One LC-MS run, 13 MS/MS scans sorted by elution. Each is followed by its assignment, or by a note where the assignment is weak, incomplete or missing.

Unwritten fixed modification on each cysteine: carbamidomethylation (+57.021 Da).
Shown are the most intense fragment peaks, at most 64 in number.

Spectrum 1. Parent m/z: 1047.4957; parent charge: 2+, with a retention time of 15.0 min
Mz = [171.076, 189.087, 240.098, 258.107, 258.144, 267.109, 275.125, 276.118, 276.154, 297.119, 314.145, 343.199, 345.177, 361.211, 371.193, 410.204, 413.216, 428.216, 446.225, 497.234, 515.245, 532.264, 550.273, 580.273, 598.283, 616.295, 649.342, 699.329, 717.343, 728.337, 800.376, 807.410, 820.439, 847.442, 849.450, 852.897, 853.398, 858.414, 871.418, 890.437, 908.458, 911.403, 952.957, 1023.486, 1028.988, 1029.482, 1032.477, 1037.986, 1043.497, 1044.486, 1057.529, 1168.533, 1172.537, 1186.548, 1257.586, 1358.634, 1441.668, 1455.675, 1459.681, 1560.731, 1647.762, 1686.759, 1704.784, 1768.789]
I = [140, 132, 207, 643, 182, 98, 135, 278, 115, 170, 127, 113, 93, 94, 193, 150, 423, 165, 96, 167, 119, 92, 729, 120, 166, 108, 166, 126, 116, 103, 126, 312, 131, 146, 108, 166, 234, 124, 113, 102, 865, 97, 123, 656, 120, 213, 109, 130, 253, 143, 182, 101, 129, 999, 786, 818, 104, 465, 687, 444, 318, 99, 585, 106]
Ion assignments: 276.15 y2; 413.22 y3; 550.27 y4; 649.34 y5; 807.41 y7; 908.46 y8; 1023.49 y9; 1186.55 y10; 1257.59 y11; 1358.63 y12; 1459.68 y13; 1560.73 y14; 1647.76 y15; 1704.78 y16; 852.90 y16^2; 952.96 y18^2; 189.09 b2; 276.12 b3; 446.23 b5; 258.14 y2-H2O; 532.26 y4-H2O; 1168.53 y10-H2O; 1441.67 y13-H2O; 1686.76 y16-H2O; 171.08 b2-H2O; 258.11 b3-H2O; 371.19 b4-H2O; 428.22 b5-H2O; 515.25 b6-H2O; 616.30 b7-H2O; 717.34 b8-H2O; 1037.99 prec-H2O^2; 267.11 int. HE; 275.13 int. HH; 345.18 int. SSLG; 853.40 y16^2+i
Sequence: TSSLGSTTTAYDTGTVHHEK isolated at M+1
ID confidence: confident, 99%
Runners-up: none close
Monoisotopic mass: 2091.9709 Da
Taxon: Arabidopsis thaliana

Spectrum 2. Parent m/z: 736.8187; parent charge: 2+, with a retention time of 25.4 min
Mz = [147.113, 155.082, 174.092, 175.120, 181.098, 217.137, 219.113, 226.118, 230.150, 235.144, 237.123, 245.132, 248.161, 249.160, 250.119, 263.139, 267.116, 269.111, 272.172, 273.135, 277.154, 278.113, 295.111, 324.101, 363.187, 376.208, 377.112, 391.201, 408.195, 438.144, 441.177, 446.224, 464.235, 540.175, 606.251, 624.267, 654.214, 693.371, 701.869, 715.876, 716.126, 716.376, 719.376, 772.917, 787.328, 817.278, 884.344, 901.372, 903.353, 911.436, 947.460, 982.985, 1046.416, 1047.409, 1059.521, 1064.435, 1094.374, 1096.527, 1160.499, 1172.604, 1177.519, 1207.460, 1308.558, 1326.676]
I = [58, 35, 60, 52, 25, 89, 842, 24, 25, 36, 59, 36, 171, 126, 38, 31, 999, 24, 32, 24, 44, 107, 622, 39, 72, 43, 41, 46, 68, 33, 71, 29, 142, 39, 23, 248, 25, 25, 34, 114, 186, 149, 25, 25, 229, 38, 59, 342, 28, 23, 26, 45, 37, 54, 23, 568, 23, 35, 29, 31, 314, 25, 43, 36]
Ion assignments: 147.11 y1; 248.16 y2; 363.19 y3; 464.24 y4; 624.27 y5; 787.33 y6; 901.37 y7; 1064.44 y8; 1177.52 y9; 1308.56 y10; 295.11 b2; 408.20 b3; 230.15 y2-H2O; 446.22 y4-H2O; 606.25 y5-H2O; 884.34 y7-NH3; 1046.42 y8-H2O; 1047.41 y8-NH3; 1160.50 y9-NH3; 267.12 a2; 217.14 int. MI-CO; 245.13 int. MI; 249.16 int. IY-CO; 250.12 int. YN-CO; 277.15 int. IY; 278.11 int. YN; 324.10 int. YC; 377.11 int. CTD; 438.14 int. NYC; 441.18 int. YNY; 540.18 int. YCTD
Sequence: YMIYNYCTDTK isolated at M+1
ID confidence: confident, 99%
Runners-up: none close
Monoisotopic mass: 1470.6159 Da
Taxon: Arabidopsis thaliana

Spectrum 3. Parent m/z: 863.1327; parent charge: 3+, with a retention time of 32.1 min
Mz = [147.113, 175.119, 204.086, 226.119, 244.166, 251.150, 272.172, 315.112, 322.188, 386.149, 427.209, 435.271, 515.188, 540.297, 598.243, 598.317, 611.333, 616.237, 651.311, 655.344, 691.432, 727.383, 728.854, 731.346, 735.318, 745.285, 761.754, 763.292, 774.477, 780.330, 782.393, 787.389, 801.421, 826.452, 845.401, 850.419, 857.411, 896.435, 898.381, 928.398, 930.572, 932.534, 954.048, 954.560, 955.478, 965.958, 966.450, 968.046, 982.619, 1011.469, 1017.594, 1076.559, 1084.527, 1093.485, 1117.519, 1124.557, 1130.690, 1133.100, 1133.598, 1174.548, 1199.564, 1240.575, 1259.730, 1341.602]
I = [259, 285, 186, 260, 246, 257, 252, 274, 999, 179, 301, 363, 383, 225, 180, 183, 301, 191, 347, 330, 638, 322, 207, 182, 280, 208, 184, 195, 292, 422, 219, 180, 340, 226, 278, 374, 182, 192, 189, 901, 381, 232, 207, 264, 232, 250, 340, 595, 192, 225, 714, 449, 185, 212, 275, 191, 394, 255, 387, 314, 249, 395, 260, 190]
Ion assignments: 147.11 y1; 774.48 y7; 930.57 y9; 1017.59 y10; 1130.69 y11; 1259.73 y12; 1076.56 y19^2; 1133.10 y20^2; 801.42 y21^3; 322.19 b3; 435.27 b4; 727.38 b6; 826.45 b7; 955.48 b8; 1084.53 b9; 1199.56 b10; 728.85 b12^2; 857.41 b15^2; 1133.60 y20^2+i
Sequence: LAHLYEVEEDKELSGVASVELKK isolated at M+1
ID confidence: confident, 99%
Runners-up: none close
Monoisotopic mass: 2585.3588 Da

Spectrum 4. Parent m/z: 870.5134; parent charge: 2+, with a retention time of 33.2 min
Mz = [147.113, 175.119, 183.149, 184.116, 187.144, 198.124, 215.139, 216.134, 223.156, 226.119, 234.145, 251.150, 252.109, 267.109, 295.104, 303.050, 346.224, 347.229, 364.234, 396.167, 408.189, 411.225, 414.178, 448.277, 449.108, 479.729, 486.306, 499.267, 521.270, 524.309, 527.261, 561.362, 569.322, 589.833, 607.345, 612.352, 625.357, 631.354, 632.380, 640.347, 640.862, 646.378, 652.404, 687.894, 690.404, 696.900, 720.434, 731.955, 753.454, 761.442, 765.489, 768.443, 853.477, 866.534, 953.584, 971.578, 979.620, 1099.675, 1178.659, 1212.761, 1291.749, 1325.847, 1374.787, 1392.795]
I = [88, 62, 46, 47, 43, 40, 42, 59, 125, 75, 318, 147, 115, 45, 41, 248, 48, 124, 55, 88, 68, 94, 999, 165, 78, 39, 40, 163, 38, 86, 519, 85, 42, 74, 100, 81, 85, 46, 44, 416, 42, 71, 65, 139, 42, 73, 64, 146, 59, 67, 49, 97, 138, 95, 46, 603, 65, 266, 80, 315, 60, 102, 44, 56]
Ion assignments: 147.11 y1; 234.15 y2; 347.23 y3; 448.28 y4; 561.36 y5; 690.40 y6; 761.44 y7; 971.58 y9; 1099.68 y10; 1212.76 y11; 1325.85 y12; 731.96 y13^2; 414.18 b3; 527.26 b4; 640.35 b5; 768.44 b6; 1178.66 b10; 589.83 b10^2; 1291.75 b11; 646.38 b11^2; 1392.80 b12; 696.90 b12^2; 216.13 y2-H2O; 396.17 b3-H2O; 1374.79 b12-H2O; 687.89 b12-H2O^2; 499.27 a4; 612.35 a5; 187.14 int. IT-CO; 215.14 int. IT; 223.16 int. HI-CO; 251.15 int. HI; 267.11 int. EH; 364.23 int. HIL; 411.23 int. PIAE; 524.31 int. PIAEI; 625.36 int. PIAEIT
Sequence: FEHILKPIAEITISK isolated at M+1
ID confidence: confident, 99%
Runners-up: none close
Monoisotopic mass: 1738.0029 Da

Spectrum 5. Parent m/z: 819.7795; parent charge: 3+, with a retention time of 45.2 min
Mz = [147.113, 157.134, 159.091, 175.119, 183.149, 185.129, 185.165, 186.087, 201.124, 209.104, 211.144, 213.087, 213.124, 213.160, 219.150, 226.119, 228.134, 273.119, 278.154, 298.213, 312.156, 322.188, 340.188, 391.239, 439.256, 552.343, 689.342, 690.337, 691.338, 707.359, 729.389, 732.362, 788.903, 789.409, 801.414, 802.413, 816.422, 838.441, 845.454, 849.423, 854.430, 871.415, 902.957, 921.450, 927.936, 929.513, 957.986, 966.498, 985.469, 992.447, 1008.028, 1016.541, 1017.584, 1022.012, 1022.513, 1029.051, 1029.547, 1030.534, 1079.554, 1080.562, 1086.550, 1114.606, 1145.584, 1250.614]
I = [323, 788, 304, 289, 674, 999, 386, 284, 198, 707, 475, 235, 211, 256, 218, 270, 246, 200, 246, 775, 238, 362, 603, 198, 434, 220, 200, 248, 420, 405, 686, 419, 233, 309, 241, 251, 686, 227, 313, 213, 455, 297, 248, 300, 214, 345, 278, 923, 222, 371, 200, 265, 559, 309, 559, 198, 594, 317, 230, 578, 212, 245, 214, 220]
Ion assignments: 147.11 y1; 278.15 y2; 391.24 y3; 707.36 y6; 854.43 y7; 1022.51 y9; 1079.55 y10; 1250.61 y12; 966.50 y18^2; 1030.53 y19^2; 185.13 b2; 298.21 b3; 690.34 y6-NH3; 957.99 y18-NH3^2; 1022.01 y19-NH3^2; 157.13 a2; 226.12 int. GPA; 691.34 y6-NH3+i; 1080.56 y10+i
Sequence: AIIVQPDRVTIGNGPAFGCVLMK isolated at M+1
ID confidence: confident, 98%
Runners-up: none close
Monoisotopic mass: 2455.3080 Da

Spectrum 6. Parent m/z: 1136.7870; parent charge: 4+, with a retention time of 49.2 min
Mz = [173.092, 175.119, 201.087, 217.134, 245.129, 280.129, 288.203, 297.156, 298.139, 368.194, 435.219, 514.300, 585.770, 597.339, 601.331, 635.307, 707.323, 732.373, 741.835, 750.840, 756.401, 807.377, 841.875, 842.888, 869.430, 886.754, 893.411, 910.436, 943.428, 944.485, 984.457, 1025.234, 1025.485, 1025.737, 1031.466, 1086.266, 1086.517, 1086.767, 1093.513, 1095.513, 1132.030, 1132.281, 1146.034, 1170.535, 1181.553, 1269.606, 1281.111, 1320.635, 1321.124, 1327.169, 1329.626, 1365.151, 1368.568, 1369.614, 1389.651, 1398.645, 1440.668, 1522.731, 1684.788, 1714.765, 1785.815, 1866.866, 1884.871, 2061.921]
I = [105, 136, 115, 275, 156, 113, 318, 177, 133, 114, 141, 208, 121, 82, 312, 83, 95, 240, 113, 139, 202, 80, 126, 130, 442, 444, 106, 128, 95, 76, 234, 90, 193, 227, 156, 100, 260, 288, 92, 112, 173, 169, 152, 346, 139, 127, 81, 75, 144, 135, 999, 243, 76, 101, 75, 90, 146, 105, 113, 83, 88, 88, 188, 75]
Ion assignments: 175.12 y1; 288.20 y2; 514.30 y4; 601.33 y5; 732.37 y6; 869.43 y7; 435.22 y7^2; 984.46 y8; 1170.54 y9; 585.77 y9^2; 1269.61 y10; 635.31 y10^2; 1398.65 y11; 1714.77 y14; 1785.82 y15; 893.41 y15^2; 2061.92 y17; 1031.47 y17^2; 1095.51 y18^2; 1146.03 y19^2; 1181.55 y20^2; 1281.11 y22^2; 1329.63 y23^2; 886.75 y23^3; 1365.15 y24^2; 910.44 y24^3; 1086.27 y38^4; 201.09 b2; 298.14 b3; 1884.87 b17; 1321.12 y23-NH3^2; 280.13 b3-H2O; 741.84 b13-NH3^2; 841.88 b15-H2O^2; 1866.87 b17-H2O; 173.09 a2; 1132.03 prec-NH3^4; 217.13 int. PF-CO; 245.13 int. PF; 297.16 int. PAQ; 368.19 int. APAQ; 597.34 int. PAQATK; 1086.52 y38^4+i; 1086.77 y38^4+2i; 1132.28 prec-NH3^4+i
Sequence: EAPFPNACHFSQINSLAPAQATKFEAGQMEVWDHMSPELR isolated at M+2
ID confidence: fairly confident, 85%
Runners-up: EAPFPNACHFSQIN(+0.98)SLAPAQATKFEAGQMEVWDHMSPELR isolated at M+1, doubtful, 10%
Monoisotopic mass: 4541.0991 Da

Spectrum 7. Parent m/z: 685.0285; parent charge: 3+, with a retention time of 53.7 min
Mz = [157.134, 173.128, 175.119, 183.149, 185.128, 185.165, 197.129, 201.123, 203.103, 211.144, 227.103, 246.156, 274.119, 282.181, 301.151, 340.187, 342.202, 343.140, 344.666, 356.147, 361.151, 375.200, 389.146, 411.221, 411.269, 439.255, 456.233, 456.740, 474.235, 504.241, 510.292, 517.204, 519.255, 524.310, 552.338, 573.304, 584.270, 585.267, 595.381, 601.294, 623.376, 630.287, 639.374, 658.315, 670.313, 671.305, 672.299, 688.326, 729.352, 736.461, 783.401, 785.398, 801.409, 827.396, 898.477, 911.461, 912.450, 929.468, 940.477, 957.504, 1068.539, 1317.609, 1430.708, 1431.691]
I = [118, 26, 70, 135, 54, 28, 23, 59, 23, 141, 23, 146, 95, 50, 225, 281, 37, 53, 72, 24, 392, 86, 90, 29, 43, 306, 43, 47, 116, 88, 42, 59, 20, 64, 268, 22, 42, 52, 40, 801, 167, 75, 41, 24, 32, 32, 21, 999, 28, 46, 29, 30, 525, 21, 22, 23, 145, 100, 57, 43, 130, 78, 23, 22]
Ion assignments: 175.12 y1; 246.16 y2; 375.20 y3; 504.24 y4; 601.29 y5; 301.15 y5^2; 688.33 y6; 344.67 y6^2; 801.41 y7; 929.47 y8; 1317.61 y12; 185.13 b2; 282.18 b3; 524.31 b5; 623.38 b6; 736.46 b7; 584.27 y5-NH3; 670.31 y6-H2O; 671.31 y6-NH3; 783.40 y7-H2O; 911.46 y8-H2O; 912.45 y8-NH3; 456.23 y8-H2O^2; 157.13 a2; 595.38 a6; 173.13 int. IS-CO; 183.15 int. LP-CO; 201.12 int. IS; 211.14 int. LP; 227.10 int. PE; 340.19 int. PLE; 342.20 int. LEV; 356.15 int. PEE; 389.15 int. SN(-17.03)GF; 439.26 int. PLEV; 552.34 int. PLEVI; 639.37 int. PLEVIS
Sequence: ALPLEVISN(-17.03)GFQISPEEAR
ID confidence: leaning, 70%
Runners-up: none of these, doubtful, 30%

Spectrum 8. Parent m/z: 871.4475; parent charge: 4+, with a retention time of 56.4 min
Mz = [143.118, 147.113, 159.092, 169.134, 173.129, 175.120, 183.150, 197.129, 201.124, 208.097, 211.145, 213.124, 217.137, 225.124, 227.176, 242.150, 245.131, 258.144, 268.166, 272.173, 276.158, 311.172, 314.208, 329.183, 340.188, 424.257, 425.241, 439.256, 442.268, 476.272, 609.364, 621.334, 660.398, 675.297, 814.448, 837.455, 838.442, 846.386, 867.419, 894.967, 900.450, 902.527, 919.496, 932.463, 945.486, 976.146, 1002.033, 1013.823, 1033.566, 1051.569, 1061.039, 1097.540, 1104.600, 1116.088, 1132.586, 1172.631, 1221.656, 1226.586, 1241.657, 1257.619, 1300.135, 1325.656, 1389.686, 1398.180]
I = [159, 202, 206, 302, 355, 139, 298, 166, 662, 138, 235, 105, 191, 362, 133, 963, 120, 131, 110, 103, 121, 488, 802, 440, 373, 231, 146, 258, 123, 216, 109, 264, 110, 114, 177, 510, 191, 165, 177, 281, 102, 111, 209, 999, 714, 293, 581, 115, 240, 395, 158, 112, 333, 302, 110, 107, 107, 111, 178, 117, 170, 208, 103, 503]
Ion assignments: 147.11 y1; 276.16 y2; 476.27 y4; 660.40 y6; 902.53 y8; 1033.57 y9; 1104.60 y10; 1241.66 y11; 621.33 y11^2; 1061.04 y19^2; 1300.14 y23^2; 1398.18 y25^2; 932.46 y25^3; 976.15 y26^3; 1013.82 y27^3; 242.15 b2; 329.18 b3; 442.27 b4; 258.14 y2-H2O; 1389.69 y25-NH3^2; 225.12 b2-NH3; 311.17 b3-H2O; 424.26 b4-H2O; 425.24 b4-NH3; 169.13 int. PV-CO; 173.13 int. SI-CO; 197.13 int. PV; 201.12 int. SI; 217.14 int. LM-CO; 227.18 int. IL; 245.13 int. LM; 314.21 int. SIL; 675.30 int. PVSEFD
Sequence: LQSILMPVSEFDHEEKGDALHAMELALSLEK isolated at M+2
ID confidence: confident, 99%
Runners-up: none close
Monoisotopic mass: 3479.7316 Da

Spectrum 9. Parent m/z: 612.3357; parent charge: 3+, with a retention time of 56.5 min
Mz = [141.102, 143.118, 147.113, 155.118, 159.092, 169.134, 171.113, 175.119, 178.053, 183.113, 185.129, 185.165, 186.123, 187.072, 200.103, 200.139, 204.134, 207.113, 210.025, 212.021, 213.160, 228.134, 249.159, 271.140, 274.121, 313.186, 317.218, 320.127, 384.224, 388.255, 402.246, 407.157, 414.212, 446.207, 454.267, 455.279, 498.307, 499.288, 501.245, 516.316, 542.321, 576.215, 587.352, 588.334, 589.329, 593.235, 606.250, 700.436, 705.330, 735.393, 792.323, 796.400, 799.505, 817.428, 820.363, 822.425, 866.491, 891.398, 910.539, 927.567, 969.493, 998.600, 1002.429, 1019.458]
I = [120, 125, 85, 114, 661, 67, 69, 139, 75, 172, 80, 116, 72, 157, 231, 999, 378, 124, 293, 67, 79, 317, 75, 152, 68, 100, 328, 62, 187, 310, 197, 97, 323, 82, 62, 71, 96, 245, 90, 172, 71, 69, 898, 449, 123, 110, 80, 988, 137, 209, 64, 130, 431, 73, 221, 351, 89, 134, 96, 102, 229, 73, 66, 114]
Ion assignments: 175.12 y1; 402.25 y3; 588.33 y4; 735.39 y5; 822.43 y6; 969.49 y7; 187.07 b2; 384.22 b7^2; 866.49 b8; 414.21 int. WLN; 454.27 int. KEPV; 159.09 imm. W
Sequence: Q(+0.98)GLIKEPVFSFWLNR
ID confidence: confident, 98%
Runners-up: none close
Monoisotopic mass: 1833.9778 Da

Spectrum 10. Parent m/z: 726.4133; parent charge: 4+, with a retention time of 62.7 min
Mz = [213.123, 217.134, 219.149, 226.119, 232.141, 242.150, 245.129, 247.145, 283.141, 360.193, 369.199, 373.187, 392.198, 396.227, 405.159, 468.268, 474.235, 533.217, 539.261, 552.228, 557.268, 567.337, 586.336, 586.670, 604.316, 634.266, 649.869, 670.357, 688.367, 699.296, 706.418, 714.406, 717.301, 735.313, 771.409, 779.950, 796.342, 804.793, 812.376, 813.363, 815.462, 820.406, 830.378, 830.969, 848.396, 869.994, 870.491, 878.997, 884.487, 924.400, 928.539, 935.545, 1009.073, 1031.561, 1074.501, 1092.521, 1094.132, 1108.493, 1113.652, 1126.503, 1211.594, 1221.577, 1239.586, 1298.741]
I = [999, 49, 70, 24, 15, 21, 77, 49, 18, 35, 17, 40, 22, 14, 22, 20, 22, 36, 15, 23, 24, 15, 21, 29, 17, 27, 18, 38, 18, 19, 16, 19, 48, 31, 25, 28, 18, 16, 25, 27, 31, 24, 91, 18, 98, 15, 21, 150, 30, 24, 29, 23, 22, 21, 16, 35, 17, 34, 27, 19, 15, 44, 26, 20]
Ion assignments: 232.14 y2; 369.20 y3; 468.27 y4; 567.34 y5; 714.41 y6; 815.46 y7; 928.54 y8; 1113.65 y10; 1298.74 y12; 649.87 y12^2; 706.42 y13^2; 779.95 y14^2; 879.00 y16^2; 586.34 y16^3; 935.55 y17^2; 1009.07 y18^2; 804.79 y22^3; 247.15 b2; 771.41 b7; 884.49 b8; 1031.56 b9; 1094.13 b20^2; 869.99 y16-H2O^2; 870.49 y16-NH3^2; 219.15 a2; 283.14 int. PQG; 396.23 int. PQGL; 586.67 y16^3+i
Sequence: FVIEPQGLFLPTFLNAGKLTFVVHGR isolated at M+2
ID confidence: confident, 99%
Runners-up: none close
Monoisotopic mass: 2899.6113 Da
Taxon: Arabidopsis thaliana

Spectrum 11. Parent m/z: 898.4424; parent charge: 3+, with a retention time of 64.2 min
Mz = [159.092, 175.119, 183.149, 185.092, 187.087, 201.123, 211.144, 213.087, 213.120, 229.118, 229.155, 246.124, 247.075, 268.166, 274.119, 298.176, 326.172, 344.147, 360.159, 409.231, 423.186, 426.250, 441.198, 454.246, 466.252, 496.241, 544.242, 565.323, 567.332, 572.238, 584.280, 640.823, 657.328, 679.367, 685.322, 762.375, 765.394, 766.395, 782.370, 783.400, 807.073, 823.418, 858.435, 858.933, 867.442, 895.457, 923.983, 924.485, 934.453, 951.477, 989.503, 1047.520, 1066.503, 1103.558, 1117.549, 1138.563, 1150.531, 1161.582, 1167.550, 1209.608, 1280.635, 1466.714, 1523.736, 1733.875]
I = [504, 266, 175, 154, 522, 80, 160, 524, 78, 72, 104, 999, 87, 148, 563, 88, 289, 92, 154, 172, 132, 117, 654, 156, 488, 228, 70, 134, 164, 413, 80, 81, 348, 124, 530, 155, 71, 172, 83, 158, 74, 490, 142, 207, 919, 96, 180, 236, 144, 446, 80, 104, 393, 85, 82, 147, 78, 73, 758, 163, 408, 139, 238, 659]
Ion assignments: 175.12 y1; 409.23 y3; 466.25 y4; 565.32 y5; 679.37 y6; 766.40 y7; 823.42 y8; 951.48 y9; 1066.50 y10; 1167.55 y11; 584.28 y11^2; 1280.64 y12; 640.82 y12^2; 1466.71 y13; 1523.74 y14; 762.38 y14^2; 1733.88 y16; 867.44 y16^2; 923.98 y17^2; 989.50 y18^2; 1103.56 y20^2; 1209.61 y22^2; 274.12 b2; 934.45 y9-NH3; 1150.53 y11-NH3; 858.44 y16-H2O^2; 858.93 y16-NH3^2; 246.12 a2; 183.15 int. LP-CO; 185.09 int. PD-CO; 201.12 int. DL-CO; 211.14 int. LP; 213.09 int. PD; 229.12 int. DL; 247.08 int. DM; 268.17 int. PLG; 326.17 int. PDL; 344.15 int. DLD; 360.16 int. LDM; 441.20 int. PDLD; 454.25 int. PLGW; 567.33 int. PLGWL; 572.24 int. PDLDM; 685.32 int. PDLDML; 159.09 imm. W; 924.49 y17^2+i
Sequence: SWPDLDMLPLGWLTDQGSNVGPHR isolated at M+2
ID confidence: confident, 99%
Runners-up: none close
Monoisotopic mass: 2690.2911 Da

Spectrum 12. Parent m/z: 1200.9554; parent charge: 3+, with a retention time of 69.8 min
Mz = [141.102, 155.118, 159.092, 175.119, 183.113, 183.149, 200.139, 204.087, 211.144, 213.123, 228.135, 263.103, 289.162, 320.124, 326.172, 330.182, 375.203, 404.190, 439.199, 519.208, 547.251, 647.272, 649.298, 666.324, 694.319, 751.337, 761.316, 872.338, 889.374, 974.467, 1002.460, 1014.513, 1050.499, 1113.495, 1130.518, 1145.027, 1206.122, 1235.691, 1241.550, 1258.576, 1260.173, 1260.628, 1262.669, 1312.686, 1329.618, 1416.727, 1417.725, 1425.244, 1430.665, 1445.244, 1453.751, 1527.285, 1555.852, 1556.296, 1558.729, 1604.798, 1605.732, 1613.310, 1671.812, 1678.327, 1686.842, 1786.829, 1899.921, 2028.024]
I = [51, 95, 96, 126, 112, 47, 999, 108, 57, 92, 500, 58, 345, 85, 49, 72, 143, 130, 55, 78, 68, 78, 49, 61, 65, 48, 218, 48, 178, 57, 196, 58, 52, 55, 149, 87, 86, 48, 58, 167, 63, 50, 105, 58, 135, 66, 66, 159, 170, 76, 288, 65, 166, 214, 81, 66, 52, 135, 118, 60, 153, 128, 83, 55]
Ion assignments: 175.12 y1; 289.16 y2; 404.19 y3; 647.27 y5; 761.32 y6; 889.37 y7; 1002.46 y8; 1130.52 y9; 1258.58 y10; 1329.62 y11; 1430.67 y12; 1558.73 y13; 1671.81 y14; 1786.83 y15; 1899.92 y16; 2028.02 y17; 1014.51 y17^2; 1206.12 y21^2; 1262.67 y22^2; 1425.24 y25^2; 1453.75 y26^2; 1527.29 y27^2; 1613.31 y29^2; 1686.84 y30^2; 228.14 b2; 375.20 b3; 547.25 b5; 694.32 b6; 751.34 b7; 1260.63 b12; 1113.50 y9-NH3; 1241.55 y10-NH3; 1416.73 y25-NH3^2; 1445.24 y26-NH3^2; 1604.80 y29-NH3^2; 1678.33 y30-NH3^2; 200.14 a2; 666.32 a6; 263.10 int. FN(+0.98); 320.12 int. FN(+0.98)G; 326.17 int. PEV
Sequence: NIFN(+0.98)GFGPEVIAQALKIDLQTAQQLQNQDDNR isolated at M+1
ID confidence: fairly confident, 90%
Runners-up: none close
Monoisotopic mass: 3598.8016 Da

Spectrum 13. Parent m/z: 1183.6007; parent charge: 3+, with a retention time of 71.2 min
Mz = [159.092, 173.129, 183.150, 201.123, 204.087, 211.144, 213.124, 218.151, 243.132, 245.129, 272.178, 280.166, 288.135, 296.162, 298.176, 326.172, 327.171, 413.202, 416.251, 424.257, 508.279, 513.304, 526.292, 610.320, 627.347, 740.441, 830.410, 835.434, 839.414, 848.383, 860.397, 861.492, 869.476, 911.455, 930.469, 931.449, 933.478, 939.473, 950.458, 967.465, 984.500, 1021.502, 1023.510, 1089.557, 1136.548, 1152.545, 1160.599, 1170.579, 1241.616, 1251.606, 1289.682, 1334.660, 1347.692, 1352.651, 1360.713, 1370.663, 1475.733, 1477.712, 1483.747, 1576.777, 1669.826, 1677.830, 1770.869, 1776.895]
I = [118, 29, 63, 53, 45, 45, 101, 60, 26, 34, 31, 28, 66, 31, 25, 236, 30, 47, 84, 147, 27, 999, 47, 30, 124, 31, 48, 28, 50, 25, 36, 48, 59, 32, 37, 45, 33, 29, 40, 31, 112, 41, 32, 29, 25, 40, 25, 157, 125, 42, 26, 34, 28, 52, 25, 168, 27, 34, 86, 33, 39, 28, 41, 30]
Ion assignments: 218.15 y2; 416.25 y4; 513.30 y5; 627.35 y6; 869.48 y8; 984.50 y9; 1170.58 y10; 1241.62 y11; 1370.66 y12; 1483.75 y13; 1669.83 y14; 1770.87 y15; 201.12 b2; 298.18 b3; 526.29 b5; 933.48 b8; 1289.68 b11; 1360.71 b12; 1475.73 b13; 1677.83 b15; 839.41 b15^2; 1776.90 b16; 939.47 b17^2; 610.32 y6-NH3; 967.47 y9-NH3; 1352.65 y12-H2O; 280.17 b3-H2O; 508.28 b5-H2O; 830.41 b15-H2O^2; 930.47 b17-H2O^2; 1023.51 b18-H2O^2; 173.13 a2; 183.15 int. PI-CO; 211.14 int. PI; 288.14 int. TW; 296.16 int. PPT; 326.17 int. PID; 413.20 int. SPID; 424.26 int. PPTK; 159.09 imm. W
Sequence: LSPIDPYFDKLADAMVTWIEAWDELNPPTKA isolated at M+2
ID confidence: confident, 99%
Runners-up: none close
Monoisotopic mass: 3545.7429 Da
Taxon: Arabidopsis thaliana

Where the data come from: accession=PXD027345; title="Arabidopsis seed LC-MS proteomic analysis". organism=Arabidopsis thaliana. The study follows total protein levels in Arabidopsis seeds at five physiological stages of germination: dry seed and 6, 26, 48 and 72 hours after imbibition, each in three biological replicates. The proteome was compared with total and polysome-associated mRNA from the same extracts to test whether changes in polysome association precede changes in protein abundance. The sample: strain: Columbia-0; material: germinating seeds; genotype: wild type; extract: total protein, chloroform/methanol precipitation, tryptic digest. The protease here was trypsin. Instrument and fragmentation method: Q Exactive HF, HCD.